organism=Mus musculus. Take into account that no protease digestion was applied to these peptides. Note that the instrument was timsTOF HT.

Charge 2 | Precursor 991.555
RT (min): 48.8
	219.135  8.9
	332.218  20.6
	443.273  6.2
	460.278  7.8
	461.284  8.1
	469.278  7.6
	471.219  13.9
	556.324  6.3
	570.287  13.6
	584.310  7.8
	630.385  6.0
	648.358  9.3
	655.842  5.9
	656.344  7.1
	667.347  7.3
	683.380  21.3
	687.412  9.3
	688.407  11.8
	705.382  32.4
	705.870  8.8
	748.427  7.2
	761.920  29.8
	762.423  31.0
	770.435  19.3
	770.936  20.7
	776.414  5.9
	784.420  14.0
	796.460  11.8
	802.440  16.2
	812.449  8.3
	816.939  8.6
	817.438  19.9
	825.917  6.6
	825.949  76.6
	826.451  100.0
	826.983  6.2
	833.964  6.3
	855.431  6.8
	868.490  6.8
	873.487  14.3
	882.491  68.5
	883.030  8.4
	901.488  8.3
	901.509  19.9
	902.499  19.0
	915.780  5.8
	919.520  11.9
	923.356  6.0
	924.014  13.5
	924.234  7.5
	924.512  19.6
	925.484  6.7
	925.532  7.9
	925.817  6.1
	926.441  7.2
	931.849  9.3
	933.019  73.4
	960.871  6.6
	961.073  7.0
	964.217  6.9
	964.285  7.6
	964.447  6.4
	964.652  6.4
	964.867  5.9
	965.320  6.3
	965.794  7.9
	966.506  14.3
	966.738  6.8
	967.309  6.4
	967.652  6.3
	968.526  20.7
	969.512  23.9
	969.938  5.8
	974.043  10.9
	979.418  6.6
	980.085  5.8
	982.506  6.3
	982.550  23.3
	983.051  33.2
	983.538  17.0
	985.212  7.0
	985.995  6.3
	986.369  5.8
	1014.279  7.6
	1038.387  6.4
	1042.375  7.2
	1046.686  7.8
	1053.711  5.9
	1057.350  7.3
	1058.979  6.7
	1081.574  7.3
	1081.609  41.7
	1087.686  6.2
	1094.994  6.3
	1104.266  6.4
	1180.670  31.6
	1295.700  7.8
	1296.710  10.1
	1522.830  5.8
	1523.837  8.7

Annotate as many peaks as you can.
219.135: y2 +TV
332.218: y3 +L
460.278: y4 +Q
630.385: y6 +GL
687.412: y7 +G
802.440: y8 +D
901.509: y9 +V
855.431: b8
968.526: b9 +L
1081.609: b10 +I
1180.670: b11 +V
1295.700: b12 +D
648.358: b12(2+)
705.382: b14(2+) +GG
1522.830: b15 +L
761.920: b15(2+)
825.949: b16(2+) +Q
882.491: b17(2+) +L
933.019: b18(2+) +T
784.420: y8-18
816.939: b16-18(2+)
817.438: b16-17(2+)
873.487: b17-18(2+)
924.014: b18-18(2+)
924.512: b18-17(2+)
982.550: prec-18(2+)
983.051: prec-17(2+)
762.423: b15(2+) M+1
826.451: b16(2+) M+1
1296.710: b12 M+1
1523.837: b15 M+1

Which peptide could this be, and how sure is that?
1. SPYITGHVLIVDGGLQLTV (prob. 99%)

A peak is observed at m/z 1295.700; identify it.
m/z 1295.700 represents b12, namely the first 12 residues (SPYITGHVLIVD), charge 1+.

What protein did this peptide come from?
3-oxoacyl-[acyl-carrier-protein] reductase (Cbr4, Q91VT4), residues 218 to 236.